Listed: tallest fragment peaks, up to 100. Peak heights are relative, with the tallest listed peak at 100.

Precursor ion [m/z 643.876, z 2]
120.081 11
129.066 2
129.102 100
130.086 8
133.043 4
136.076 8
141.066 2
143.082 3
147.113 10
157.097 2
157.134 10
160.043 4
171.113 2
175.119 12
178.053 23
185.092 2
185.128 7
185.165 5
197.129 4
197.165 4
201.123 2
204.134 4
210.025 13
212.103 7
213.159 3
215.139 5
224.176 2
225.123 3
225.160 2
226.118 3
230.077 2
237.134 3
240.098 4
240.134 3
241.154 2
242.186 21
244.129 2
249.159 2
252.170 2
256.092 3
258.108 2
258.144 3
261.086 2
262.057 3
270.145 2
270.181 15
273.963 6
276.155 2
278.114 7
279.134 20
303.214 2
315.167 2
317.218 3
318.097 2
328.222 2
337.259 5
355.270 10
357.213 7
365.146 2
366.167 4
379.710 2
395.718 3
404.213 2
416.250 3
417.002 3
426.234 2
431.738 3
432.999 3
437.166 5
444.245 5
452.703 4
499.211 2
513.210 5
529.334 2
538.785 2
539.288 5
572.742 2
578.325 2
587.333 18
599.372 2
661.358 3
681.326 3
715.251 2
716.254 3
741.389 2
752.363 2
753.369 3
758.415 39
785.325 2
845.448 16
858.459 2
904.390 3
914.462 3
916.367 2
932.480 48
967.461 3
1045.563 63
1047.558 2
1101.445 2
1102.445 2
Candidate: IKLSSPATLNSR (near certain)
Modifications: none | Monoisotopic mass: 1285.7354 Da | Share of listed intensity explained: 37% | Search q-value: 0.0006 | Organism: Sus scrofa | Measured neutral mass: 1285.737 Da | Specificity: one end was not made by the enzyme | Order not shown by the fragments: A7-S11
Fragment ions: 175.119 (y1), 224.176 (b2-H2O), 225.160 (b2-NH3), 242.186 (b2), 270.145 (int PAT), 315.167 (int LNS), 337.259 (b3-H2O), 355.270 (b3), 379.710 (y7++), 416.250 (int KLSS), 529.334 (b5), 578.325 (y11-H2O++), 587.333 (y11++), 661.358 (y6), 741.389 (y7-NH3), 758.415 (y7), 845.448 (y8), 914.462 (y9-H2O), 932.480 (y9), 1045.563 (y10)

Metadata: The sample under study is from Homo sapiens. Experimental condition: material: oocyte (single cell); time: metaphase II; treatment: in vitro maturation. The protease here was trypsin. How were the spectra acquired? On Q Exactive HF, using HCD.